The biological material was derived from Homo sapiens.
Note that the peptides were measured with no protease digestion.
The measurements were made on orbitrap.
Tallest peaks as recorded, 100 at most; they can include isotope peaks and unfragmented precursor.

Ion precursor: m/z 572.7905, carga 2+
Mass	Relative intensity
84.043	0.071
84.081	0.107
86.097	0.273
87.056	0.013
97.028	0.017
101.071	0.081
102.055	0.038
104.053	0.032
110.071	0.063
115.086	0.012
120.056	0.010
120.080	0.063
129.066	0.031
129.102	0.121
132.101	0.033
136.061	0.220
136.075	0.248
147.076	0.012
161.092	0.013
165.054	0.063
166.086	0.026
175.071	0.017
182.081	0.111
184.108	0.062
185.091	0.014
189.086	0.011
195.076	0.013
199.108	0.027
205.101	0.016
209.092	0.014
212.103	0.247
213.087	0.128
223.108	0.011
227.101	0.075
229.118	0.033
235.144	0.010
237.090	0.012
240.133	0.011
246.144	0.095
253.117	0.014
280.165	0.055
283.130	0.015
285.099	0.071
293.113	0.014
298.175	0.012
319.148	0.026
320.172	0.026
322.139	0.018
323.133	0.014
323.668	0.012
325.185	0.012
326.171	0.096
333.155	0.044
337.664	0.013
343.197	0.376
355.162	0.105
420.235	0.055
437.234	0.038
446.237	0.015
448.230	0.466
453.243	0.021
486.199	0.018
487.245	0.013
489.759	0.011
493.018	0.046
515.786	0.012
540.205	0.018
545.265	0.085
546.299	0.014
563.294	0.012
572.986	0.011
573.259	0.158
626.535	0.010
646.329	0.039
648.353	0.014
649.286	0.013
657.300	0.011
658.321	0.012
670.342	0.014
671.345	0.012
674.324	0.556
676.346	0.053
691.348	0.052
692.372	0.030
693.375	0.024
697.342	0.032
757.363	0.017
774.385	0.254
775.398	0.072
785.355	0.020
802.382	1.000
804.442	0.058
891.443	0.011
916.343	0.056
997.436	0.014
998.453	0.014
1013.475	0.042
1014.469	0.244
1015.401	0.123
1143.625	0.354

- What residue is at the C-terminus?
  Leucine or isoleucine, i.e. L/I.

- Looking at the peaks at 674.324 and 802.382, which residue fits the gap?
  The gap is 128.058, which matches glutamine (Q), residue mass 128.059.

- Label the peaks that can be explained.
  132.101 y1, 246.144 y2, 343.197 y3, 697.342 y6, 320.172 b2, 448.230 b3, 674.324 b5, 337.664 b5++, 802.382 b6, 1013.475 b8, 229.118 y2-NH3, 325.185 y3-H2O, 326.171 y3-NH3, 453.243 y4-H2O, 657.300 b5-NH3, 785.355 b6-NH3, 420.235 a3, 646.329 a5, 774.385 a6, 184.108 int PN-CO, 199.108 int PE-CO, 209.092 int PE-H2O, 212.103 int PN, 227.101 int PE, 355.162 int QPE, 84.043 imm. E-H2O, 86.097 imm. L/I, 87.056 imm. N, 101.071 imm. Q, 102.055 imm. E, 136.075 imm. Y

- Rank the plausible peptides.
  RYQPEQPNL
Assignment confidence: confident, 99%
Not ruled out: none in contention

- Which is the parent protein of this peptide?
  High affinity cationic amino acid transporter 1 (SLC7A1, P30825), residues 431 to 439.

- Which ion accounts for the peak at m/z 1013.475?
  The annotation at m/z 1013.475 is b8, which stands for the first 8 residues (RYQPEQPN), charge 1+.